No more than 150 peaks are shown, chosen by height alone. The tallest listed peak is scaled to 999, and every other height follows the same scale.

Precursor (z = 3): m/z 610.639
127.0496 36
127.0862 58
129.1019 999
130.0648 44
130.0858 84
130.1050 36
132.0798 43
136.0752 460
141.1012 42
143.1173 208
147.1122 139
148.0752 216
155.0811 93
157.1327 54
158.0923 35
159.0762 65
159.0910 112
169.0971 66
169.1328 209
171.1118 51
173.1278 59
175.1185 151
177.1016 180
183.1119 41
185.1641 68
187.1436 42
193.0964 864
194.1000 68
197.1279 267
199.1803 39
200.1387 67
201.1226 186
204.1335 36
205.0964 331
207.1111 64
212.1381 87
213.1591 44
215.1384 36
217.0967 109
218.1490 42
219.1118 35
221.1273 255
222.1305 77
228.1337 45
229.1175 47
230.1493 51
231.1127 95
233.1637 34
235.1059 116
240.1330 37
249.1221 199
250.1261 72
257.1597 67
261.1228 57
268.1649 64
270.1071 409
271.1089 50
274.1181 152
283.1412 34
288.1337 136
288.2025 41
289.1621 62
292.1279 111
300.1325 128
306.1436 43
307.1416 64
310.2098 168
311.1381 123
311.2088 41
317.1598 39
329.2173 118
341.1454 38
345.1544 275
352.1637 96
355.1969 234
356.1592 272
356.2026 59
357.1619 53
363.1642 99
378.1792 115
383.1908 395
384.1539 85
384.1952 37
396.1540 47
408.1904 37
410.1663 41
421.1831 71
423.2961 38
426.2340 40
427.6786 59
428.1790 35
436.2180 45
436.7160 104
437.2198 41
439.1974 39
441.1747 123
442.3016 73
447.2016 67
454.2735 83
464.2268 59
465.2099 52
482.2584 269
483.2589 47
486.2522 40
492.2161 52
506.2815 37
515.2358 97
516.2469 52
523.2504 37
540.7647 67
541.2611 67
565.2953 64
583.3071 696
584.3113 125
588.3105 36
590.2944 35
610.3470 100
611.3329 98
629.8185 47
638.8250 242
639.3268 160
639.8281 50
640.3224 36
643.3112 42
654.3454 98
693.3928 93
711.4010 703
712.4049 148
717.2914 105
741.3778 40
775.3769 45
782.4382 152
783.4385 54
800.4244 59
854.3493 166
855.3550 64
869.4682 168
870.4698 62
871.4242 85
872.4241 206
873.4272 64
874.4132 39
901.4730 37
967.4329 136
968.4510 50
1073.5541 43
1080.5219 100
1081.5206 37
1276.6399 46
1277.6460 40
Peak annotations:
147.1122  y1
218.1490  y2
378.1792  y3
515.2358  y4
717.2914  y6
854.3493  y7
427.6786  y7++
967.4329  y8
1080.5219  y9
540.7647  y9++
590.2944  y10++
1276.6399  y11
638.8250  y11++
384.1539  b2
441.1747  b3
129.1019  y1-H2O
130.0858  y1-NH3
200.1387  y2-H2O
201.1226  y2-NH3
629.8185  y11-H2O++
193.0964  a1
356.1592  a2
268.1649  internal GIP
310.2098  internal IPV
423.2961  internal IPVI
136.0752  imm Y
130.1050  y1-H2O isotope
194.1000  a1 isotope
357.1619  a2 isotope
428.1790  y7++ isotope
541.2611  y9++ isotope
639.3268  y11++ isotope
639.8281  y11++ 2nd isotope
855.3550  y7 isotope
1081.5206  y9 isotope
1277.6460  y11 isotope
What it could be:
- [Carbamidomethyl]-YYGIPVILHSDHC[Carbamidomethyl]AK (0.75)
Measured neutral mass: 1828.895 Da

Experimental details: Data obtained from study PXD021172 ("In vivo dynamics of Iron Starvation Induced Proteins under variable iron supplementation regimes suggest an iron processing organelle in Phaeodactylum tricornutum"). Sample from Phaeodactylum tricornutum. Conditions of this sample: material: cells. The proteins had been digested by trypsin. Measurements were performed with Q Exactive Plus as the instrument.